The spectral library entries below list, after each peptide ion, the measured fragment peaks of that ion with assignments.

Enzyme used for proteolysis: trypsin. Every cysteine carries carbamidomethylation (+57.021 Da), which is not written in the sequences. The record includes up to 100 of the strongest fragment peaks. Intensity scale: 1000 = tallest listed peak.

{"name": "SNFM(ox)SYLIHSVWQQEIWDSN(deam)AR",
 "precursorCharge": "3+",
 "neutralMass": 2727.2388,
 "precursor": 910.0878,
 "mz": [101.071, 110.071, 120.081, 129.102, 130.065, 136.076, 147.113, 157.060, 159.091, 159.112, 169.097, 170.060, 174.087, 175.119, 185.055, 187.107, 187.144, 202.082, 204.113, 214.086, 215.139, 219.079, 225.098, 231.113, 238.118, 240.098, 246.156, 249.123, 251.150, 256.129, 257.125, 258.108, 269.125, 274.139, 295.110, 296.159, 298.118, 304.128, 315.145, 329.182, 332.124, 349.150, 361.183, 364.186, 367.197, 368.193, 369.139, 386.168, 387.166, 447.230, 448.214, 496.185, 533.267, 562.257, 563.240, 572.247, 614.330, 615.281, 646.351, 748.335, 749.320, 859.364, 861.418, 862.405, 869.902, 870.394, 878.906, 957.531, 973.439, 990.461, 991.446, 1031.526, 1058.584, 1102.480, 1109.506, 1112.113, 1117.037, 1118.512, 1119.505, 1158.560, 1171.673, 1172.670, 1190.559, 1196.540, 1229.552, 1230.535, 1231.598, 1247.554, 1270.731, 1271.730, 1277.596, 1295.601, 1432.660, 1433.647, 1435.777, 1481.677, 1532.715, 1619.756, 1620.736, 1638.922],
 "intensity": [49, 89, 226, 76, 94, 111, 42, 74, 305, 70, 46, 47, 45, 122, 80, 73, 84, 578, 40, 158, 70, 49, 48, 40, 50, 95, 1000, 64, 39, 179, 48, 82, 46, 68, 64, 72, 57, 53, 103, 49, 73, 280, 59, 51, 97, 81, 55, 41, 77, 113, 349, 77, 79, 81, 227, 41, 68, 52, 78, 198, 562, 40, 118, 352, 46, 61, 82, 335, 44, 74, 209, 65, 98, 94, 61, 65, 81, 67, 213, 40, 90, 110, 53, 40, 45, 72, 44, 98, 50, 59, 98, 81, 50, 137, 40, 43, 47, 91, 60, 39],
 "ann": ["Q immonium", "H immonium", "F immonium", "", "", "Y immonium", "", "", "W immonium", "int SV-CO", "int SV-H2O", "", "a2", "y1", "b2-NH3", "int SV", "", "b2", "", "", "", "", "int HS", "", "", "int QE-H2O", "y2", "", "int IH", "", "int QQ", "int QE", "", "", "int FM(ox)", "", "", "", "int WQ", "", "b3-NH3", "b3", "y3", "int SYL", "", "", "", "int QQE", "", "", "y4", "b4", "", "", "y5", "int WQQE", "", "y10-H2O^2", "", "", "y6", "b7", "", "y7", "y14-H2O^2", "y14-NH3^2", "y14^2", "", "y8-H2O", "b16^2", "y8", "", "", "y9-NH3", "b9", "", "y18^2", "", "y9", "y19-CH4SO^2", "", "", "y19^2", "b10", "y10-H2O", "y10-NH3", "", "y10", "", "", "", "b11", "", "y11", "", "b12", "y12", "y13", "", ""]}
Probability correct: 99%

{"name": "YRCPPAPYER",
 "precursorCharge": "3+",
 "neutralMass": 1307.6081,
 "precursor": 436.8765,
 "mz": [101.071, 102.055, 104.053, 110.071, 116.071, 119.082, 120.081, 127.087, 129.102, 130.086, 136.076, 143.081, 147.113, 155.081, 155.118, 157.133, 158.092, 159.076, 159.113, 167.081, 169.097, 171.112, 173.128, 175.119, 183.113, 185.129, 185.165, 187.108, 191.085, 191.118, 195.076, 197.128, 199.180, 200.139, 201.123, 213.124, 213.160, 215.139, 216.681, 216.694, 219.113, 229.118, 229.629, 230.113, 233.128, 233.165, 240.134, 240.605, 243.626, 244.165, 251.102, 254.149, 258.145, 261.123, 267.109, 275.133, 276.167, 282.642, 289.131, 297.155, 303.213, 304.162, 320.172, 322.187, 323.660, 336.166, 336.680, 341.218, 375.235, 389.193, 443.261, 467.224, 480.201, 487.252, 506.217, 506.256, 538.295, 547.249, 564.277, 570.362, 576.300, 577.256, 597.795, 616.377, 619.341, 635.315, 644.336, 645.327, 653.324, 659.347, 667.376, 672.352, 685.385, 689.382, 699.396, 717.351, 718.412, 732.364, 745.341, 862.463],
 "intensity": [58, 55, 49, 299, 36, 54, 871, 55, 495, 172, 458, 611, 248, 298, 118, 246, 90, 43, 532, 36, 37, 38, 97, 1000, 53, 53, 144, 175, 349, 130, 37, 103, 107, 110, 86, 38, 40, 111, 54, 182, 37, 55, 45, 129, 56, 36, 37, 97, 130, 92, 99, 59, 123, 47, 39, 262, 139, 58, 143, 99, 39, 38, 50, 35, 53, 57, 49, 333, 118, 143, 305, 141, 504, 37, 51, 136, 173, 51, 802, 50, 41, 44, 147, 104, 268, 45, 125, 116, 617, 114, 44, 109, 120, 175, 53, 108, 37, 38, 97, 115],
 "ann": ["", "E immonium", "", "", "", "", "", "", "", "", "Y immonium", "", "", "", "", "", "y1-NH3", "", "", "", "", "", "", "y1", "", "", "", "", "", "", "", "", "", "", "", "", "", "", "", "", "", "", "", "", "", "", "", "b3^2", "", "", "", "", "", "", "", "", "", "y4^2", "b4^2", "", "", "y2", "b2", "", "", "", "", "", "", "", "", "y3", "b3", "", "", "", "", "y4-NH3", "y4", "", "", "b4", "", "", "", "y5", "", "", "", "", "", "", "", "", "", "a6", "", "y6", "b6", ""]}
Probability correct: 99%

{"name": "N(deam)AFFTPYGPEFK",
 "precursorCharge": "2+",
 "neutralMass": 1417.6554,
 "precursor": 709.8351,
 "mz": [103.055, 110.072, 120.081, 129.102, 130.086, 136.076, 147.113, 155.081, 159.076, 159.091, 171.076, 173.128, 175.119, 183.076, 187.071, 187.144, 189.087, 197.129, 201.087, 201.123, 203.118, 204.134, 207.113, 217.133, 227.102, 228.134, 229.118, 233.164, 235.107, 245.129, 249.123, 260.197, 261.159, 267.148, 284.123, 285.155, 288.134, 289.118, 294.181, 295.143, 297.119, 306.144, 315.166, 318.144, 333.176, 334.139, 336.154, 358.212, 369.176, 373.280, 390.166, 396.191, 402.245, 417.177, 419.210, 421.244, 431.228, 449.239, 453.213, 460.728, 469.733, 482.260, 498.234, 506.246, 520.276, 529.370, 544.239, 547.271, 553.291, 564.244, 567.350, 577.297, 595.345, 614.325, 644.397, 660.355, 691.307, 723.440, 740.357, 741.371, 741.448, 748.372, 774.342, 788.413, 819.401, 837.412, 856.477, 861.454, 894.436, 901.496, 938.459, 969.558, 1008.533, 1034.553, 1067.528, 1072.564, 1082.642, 1085.530, 1105.573, 1135.605],
 "intensity": [19, 44, 1000, 101, 45, 87, 86, 29, 113, 45, 44, 33, 62, 34, 94, 49, 47, 29, 35, 46, 34, 36, 34, 46, 20, 33, 19, 203, 37, 41, 74, 19, 69, 119, 41, 31, 18, 155, 69, 72, 53, 37, 18, 423, 18, 154, 213, 33, 39, 47, 18, 37, 39, 19, 29, 39, 18, 72, 43, 33, 36, 68, 18, 200, 106, 75, 35, 44, 42, 56, 30, 203, 57, 46, 117, 35, 45, 62, 61, 38, 661, 105, 30, 75, 34, 523, 84, 81, 46, 39, 281, 116, 60, 29, 24, 110, 41, 144, 106, 30],
 "ann": ["", "", "F immonium", "y1-H2O", "y1-NH3", "Y immonium", "y1", "", "a2", "", "", "", "", "", "b2", "", "", "", "", "", "", "", "", "", "", "", "", "", "", "", "", "", "", "", "int GPE", "", "", "", "y2", "", "", "a3", "", "int PYG", "", "b3", "", "", "", "", "", "int FFT", "", "", "y7^2", "", "", "", "", "y8-H2O^2", "y8^2", "", "", "", "y4", "", "int PYGPE", "", "", "b5-H2O", "", "y5", "", "", "", "", "int PYGPEF", "", "y6", "", "", "", "", "", "y7-H2O", "y7", "", "", "", "", "y8", "", "", "", "", "", "", "y9", "", ""]}
Probability correct: 99%